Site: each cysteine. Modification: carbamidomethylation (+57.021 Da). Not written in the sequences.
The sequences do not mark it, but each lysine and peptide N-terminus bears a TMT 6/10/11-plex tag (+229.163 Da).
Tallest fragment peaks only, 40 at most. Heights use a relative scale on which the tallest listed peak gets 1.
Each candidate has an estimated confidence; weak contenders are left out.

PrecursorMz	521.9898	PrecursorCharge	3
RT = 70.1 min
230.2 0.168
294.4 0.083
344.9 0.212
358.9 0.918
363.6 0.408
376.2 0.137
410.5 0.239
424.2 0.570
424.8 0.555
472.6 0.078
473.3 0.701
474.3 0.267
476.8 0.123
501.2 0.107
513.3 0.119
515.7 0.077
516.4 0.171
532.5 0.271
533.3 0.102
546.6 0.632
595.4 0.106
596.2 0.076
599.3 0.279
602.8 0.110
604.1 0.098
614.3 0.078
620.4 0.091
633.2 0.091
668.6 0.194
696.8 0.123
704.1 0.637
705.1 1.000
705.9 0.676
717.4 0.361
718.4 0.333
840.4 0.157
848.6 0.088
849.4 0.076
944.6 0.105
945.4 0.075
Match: KEMPFPK [0.99]
Mods: only the fixed ones; Share of listed intensity explained: 44%; Source protein: Beta-casein (CSN2, P02666); Organism: Bos taurus
What each peak is:
* 358.9 = b2++ or y4++
* 473.3 = y2
* 546.6 = b5++
* 424.2 = b3++
* 424.8 = y5++
* 717.4 = y4
* 474.3 = y2 isotope
* 376.2 = y1
* 944.6 = b4
* 620.4 = y3
* 848.6 = y5
* 294.4 = b1++
* 472.6 = b4++
* 945.4 = b4 isotope

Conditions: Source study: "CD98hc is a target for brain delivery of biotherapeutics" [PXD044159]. Origin (species): Homo sapiens. The peptides come from proteins digested with trypsin. Fragment spectra were generated by CID and measured on Orbitrap Fusion. The fragment scans are low resolution (about ±0.5 m/z).